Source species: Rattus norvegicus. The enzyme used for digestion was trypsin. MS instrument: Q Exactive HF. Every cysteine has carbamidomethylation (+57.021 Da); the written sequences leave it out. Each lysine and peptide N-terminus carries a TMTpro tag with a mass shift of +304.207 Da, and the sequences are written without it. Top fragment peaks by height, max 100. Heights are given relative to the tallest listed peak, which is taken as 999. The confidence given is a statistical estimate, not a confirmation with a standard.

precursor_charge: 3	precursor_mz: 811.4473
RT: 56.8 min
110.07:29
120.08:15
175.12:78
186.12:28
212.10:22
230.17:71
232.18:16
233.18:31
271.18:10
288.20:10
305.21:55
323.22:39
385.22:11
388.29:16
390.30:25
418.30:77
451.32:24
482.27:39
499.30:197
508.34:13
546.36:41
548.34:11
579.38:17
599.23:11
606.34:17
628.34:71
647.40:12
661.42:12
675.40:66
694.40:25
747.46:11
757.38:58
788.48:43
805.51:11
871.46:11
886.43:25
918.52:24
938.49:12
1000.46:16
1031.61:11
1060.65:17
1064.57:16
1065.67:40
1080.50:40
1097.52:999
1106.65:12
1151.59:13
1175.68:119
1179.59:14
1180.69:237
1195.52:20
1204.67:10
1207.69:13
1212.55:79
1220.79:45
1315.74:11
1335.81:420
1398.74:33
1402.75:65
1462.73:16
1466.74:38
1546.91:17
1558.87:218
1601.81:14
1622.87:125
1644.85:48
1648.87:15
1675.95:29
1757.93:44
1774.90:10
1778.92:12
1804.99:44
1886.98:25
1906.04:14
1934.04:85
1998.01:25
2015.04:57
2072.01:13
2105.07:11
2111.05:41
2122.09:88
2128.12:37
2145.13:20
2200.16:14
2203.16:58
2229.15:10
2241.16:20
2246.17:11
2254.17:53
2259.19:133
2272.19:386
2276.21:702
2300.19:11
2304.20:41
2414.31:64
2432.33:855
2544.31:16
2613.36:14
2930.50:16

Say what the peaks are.
175.12  y1 +R
288.20  y2 +I
499.30  y4 +PN
628.34  y5 +E
757.38  y6 +E
886.43  y7 +E
1000.46  y8 +N
1097.52  y9 +P
1212.55  y10 +D
1644.85  y11 +K
1757.93  y12 +L
1886.98  y13 +E
2015.04  y14 +Q
418.30  b1 +L
546.36  b2 +Q
675.40  b3 +E
788.48  b4 +L
1220.79  b5 +K
1335.81  b6 +D
1546.91  b8 +PN
1675.95  b9 +E
1804.99  b10 +E
1934.04  b11 +E
2145.13  b13 +PN
271.18  y2-NH3
385.22  y3-NH3
482.27  y4-NH3
1080.50  y9-NH3
1195.52  y10-NH3
1998.01  y14-NH3
2128.12  b13-NH3
390.30  a1
647.40  a3
1906.04  a11
2432.33  precursor
212.10  int(PN)
548.34  int(KD)
599.23  int(PNEEE)
661.42  int(LKD)
305.21  intact tag

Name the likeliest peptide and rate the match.
1. LQELKDPNEEEPNIR - 0.99

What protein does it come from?
Differentially expressed in FDCP 8 homolog (Def8, Q4V8I4), residues 120 to 134.